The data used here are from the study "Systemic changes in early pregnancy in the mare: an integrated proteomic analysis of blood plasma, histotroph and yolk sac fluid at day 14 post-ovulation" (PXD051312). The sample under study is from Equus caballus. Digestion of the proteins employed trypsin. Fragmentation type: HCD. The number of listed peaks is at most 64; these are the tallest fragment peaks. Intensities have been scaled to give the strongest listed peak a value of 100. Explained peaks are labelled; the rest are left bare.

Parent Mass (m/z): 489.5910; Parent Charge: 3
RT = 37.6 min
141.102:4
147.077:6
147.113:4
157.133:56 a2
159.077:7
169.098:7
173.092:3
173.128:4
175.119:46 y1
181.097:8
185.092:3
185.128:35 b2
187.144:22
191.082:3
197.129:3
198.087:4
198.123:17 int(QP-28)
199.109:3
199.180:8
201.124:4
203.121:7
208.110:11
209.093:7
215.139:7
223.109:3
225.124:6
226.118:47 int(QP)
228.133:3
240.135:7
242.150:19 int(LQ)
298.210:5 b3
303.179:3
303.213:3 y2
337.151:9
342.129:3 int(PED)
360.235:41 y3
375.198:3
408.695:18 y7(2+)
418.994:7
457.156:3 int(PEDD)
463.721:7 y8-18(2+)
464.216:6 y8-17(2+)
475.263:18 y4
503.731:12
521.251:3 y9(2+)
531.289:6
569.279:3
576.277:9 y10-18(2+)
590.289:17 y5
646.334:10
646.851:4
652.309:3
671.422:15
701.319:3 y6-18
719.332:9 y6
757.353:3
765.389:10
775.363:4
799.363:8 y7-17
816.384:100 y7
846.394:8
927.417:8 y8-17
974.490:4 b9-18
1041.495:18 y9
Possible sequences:
#1 ALLQPQPEDDGKR | 0.99
PTMs: none
Formula: C62H103N19O22
Theoretical neutral mass: 1465.7525 Da
Precursor mass error: -0.9 ppm
Intensity explained: 68%
Bonds covered: 10 of 12
Precursor neutral mass: 1465.751 Da